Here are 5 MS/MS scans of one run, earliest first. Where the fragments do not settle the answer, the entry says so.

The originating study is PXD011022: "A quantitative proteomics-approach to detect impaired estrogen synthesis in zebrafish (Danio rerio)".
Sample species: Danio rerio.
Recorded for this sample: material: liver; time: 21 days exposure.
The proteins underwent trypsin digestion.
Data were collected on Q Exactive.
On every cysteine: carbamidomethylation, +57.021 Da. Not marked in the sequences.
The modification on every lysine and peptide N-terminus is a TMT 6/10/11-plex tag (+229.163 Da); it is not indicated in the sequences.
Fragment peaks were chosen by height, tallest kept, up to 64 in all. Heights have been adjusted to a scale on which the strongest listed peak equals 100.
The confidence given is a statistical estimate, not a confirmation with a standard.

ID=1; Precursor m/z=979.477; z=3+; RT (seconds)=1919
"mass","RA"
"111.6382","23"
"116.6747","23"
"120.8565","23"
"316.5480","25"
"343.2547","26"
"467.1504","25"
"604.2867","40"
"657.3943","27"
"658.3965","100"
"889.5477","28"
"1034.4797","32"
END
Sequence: ITVDLTQPSSNQTNSSNSTQGGSMPR (uncertain, 60%)
Marked peaks:
604.2867: y6
1034.4797: y10
343.2547: b1
658.3965: b4

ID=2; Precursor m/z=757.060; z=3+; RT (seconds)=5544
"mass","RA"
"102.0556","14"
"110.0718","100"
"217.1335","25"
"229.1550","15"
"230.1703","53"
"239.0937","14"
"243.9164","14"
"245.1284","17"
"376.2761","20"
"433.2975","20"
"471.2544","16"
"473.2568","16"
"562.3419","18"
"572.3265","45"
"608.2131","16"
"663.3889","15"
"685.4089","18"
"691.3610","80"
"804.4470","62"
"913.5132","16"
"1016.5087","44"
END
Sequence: LNVSDEELESM[Oxidation]LTEGK with an M+1 precursor (probable, 90%)
Calculated mass: 2267.1608 Da
Bond coverage: 6 of 15
Residues whose order the peaks leave open: L1-E6, L8-L12
Marked peaks:
376.2761: y1
433.2975: y2
562.3419: y3
663.3889: y4
691.3610: y10^2+
1016.5087: b7
102.0556: E immonium
230.1703: intact tag

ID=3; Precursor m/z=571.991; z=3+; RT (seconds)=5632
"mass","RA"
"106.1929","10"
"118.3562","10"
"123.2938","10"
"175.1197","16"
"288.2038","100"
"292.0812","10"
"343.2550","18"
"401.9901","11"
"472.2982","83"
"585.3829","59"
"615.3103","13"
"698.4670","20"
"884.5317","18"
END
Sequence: LEQVQRENGAAIR with an M+1 precursor (favoured, 75%)
Marked peaks:
175.1197: y1
288.2038: y2
343.2550: b1
472.2982: b2

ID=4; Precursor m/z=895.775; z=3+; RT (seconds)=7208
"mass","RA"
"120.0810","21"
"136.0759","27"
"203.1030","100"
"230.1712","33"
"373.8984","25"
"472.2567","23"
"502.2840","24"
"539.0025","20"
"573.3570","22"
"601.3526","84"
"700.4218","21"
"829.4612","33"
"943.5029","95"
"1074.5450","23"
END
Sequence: ASNVVENMYGITADLEINTAFPS (probable, 90%)
Calculated mass: 2684.3206 Da
Bond coverage: 7 of 22
Residues whose order the peaks leave open: A1-N3, Y9-F21, P22-S23
Marked peaks:
203.1030: y2
502.2840: b3
601.3526: b4
700.4218: b5
829.4612: b6
943.5029: b7
1074.5450: b8
573.3570: a4
120.0810: F immonium
136.0759: Y immonium
230.1712: intact tag

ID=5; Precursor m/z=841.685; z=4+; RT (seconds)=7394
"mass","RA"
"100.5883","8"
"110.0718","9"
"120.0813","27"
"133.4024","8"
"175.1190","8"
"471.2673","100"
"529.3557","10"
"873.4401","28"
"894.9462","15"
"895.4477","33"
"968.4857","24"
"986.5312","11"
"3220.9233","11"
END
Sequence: VTVFQQNQHYAENFIQSIISTVDPAQR with an M+1 precursor (probable, 90%)
Calculated mass: 3361.7258 Da
Bond coverage: 7 of 26
Residues whose order the peaks leave open: V1-V3, F4-N13, I15-I18, S20-D23, P24-Q26
Marked peaks:
175.1190: y1
471.2673: y4
873.4401: y8
986.5312: y9
529.3557: b3
894.9462: b13^2+
968.4857: b14^2+
110.0718: H immonium
120.0813: F immonium
895.4477: b13^2+ iso1